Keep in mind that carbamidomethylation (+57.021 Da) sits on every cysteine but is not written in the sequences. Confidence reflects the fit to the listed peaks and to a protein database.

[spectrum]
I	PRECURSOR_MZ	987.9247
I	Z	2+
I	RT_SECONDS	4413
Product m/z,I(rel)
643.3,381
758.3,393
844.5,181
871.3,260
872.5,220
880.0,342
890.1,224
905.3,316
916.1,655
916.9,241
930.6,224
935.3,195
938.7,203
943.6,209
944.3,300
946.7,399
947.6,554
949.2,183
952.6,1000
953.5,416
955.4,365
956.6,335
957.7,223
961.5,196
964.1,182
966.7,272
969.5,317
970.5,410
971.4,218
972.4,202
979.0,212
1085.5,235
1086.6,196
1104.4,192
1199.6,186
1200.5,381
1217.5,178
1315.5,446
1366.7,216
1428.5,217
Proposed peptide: SEASGDLDDVDLDFDFSK
P(correct): 99%
Mods: none; Theoretical neutral mass: 1973.8378 Da; Precursor error: -1.5 ppm; Matched intensity: 34%; Order not fixed by the main ion series: S4-D6, V10-D11, F14-K18
Interpreted peaks: 643.3: y5, 758.3: y6, 844.5: y15++, 871.3: y7, 880.0: y16++, 935.3: y17-H2O++, 944.3: y17++, 979.0: p-H2O++, 1085.5: y9, 1086.6: y9 M+1, 1104.4: b11, 1200.5: y10, 1217.5: b12, 1315.5: y11, 1428.5: y12

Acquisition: The enzyme used for digestion was trypsin. These are CID spectra. The fragment scans are low resolution (about ±0.5 m/z).